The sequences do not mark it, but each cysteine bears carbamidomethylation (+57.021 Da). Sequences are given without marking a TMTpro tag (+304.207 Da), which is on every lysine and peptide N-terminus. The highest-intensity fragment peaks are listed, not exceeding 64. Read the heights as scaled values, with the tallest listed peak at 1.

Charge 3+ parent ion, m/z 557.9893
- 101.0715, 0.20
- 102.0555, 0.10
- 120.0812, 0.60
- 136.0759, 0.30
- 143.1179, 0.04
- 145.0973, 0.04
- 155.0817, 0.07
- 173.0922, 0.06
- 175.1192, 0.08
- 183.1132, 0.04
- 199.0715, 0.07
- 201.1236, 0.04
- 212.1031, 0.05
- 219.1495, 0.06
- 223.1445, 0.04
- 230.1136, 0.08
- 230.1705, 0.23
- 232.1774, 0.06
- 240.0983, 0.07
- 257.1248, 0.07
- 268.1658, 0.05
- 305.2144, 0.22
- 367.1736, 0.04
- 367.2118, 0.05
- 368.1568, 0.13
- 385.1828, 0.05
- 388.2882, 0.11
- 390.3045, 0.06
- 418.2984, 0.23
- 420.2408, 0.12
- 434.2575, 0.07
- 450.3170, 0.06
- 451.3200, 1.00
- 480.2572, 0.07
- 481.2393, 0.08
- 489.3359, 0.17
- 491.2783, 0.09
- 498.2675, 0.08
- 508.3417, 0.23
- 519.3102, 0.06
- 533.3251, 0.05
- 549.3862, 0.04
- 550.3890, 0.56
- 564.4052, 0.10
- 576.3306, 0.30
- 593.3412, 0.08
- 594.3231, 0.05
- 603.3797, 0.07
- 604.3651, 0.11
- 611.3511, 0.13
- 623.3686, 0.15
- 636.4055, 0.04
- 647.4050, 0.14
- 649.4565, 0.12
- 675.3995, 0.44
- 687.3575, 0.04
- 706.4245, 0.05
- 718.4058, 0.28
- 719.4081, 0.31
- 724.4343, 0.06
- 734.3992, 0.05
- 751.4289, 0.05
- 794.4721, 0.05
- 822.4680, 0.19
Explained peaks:
immonium Q: 101.0715
immonium F: 120.0812
whole tag: 305.2144
y4-H2O++: 367.2118
b1: 420.2408
y1: 451.3200
y2: 508.3417
b2: 519.3102
b3: 576.3306
y3: 623.3686
a4: 647.4050
b4: 675.3995
y4-NH3: 734.3992
y4: 751.4289
a5: 794.4721
b5: 822.4680
Interpretation: DVGVFVQDGK, 0.99
Elemental formula: C63[13C]14H124N14[15N]4O22
Calculated mass: 1670.9489 Da
Mass error: -1.7 ppm
Explained intensity: 44%
Observed mass: 1670.946 Da
Residues the ladder does not order: none

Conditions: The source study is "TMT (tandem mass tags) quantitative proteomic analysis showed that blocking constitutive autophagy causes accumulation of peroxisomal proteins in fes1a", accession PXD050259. The specimen is from Arabidopsis thaliana. Sample conditions: material: seedlings; medium: MS solid medium. The peptides result from digestion with trypsin. Spectra were acquired by HCD fragmentation; the instrument was Q Exactive HF.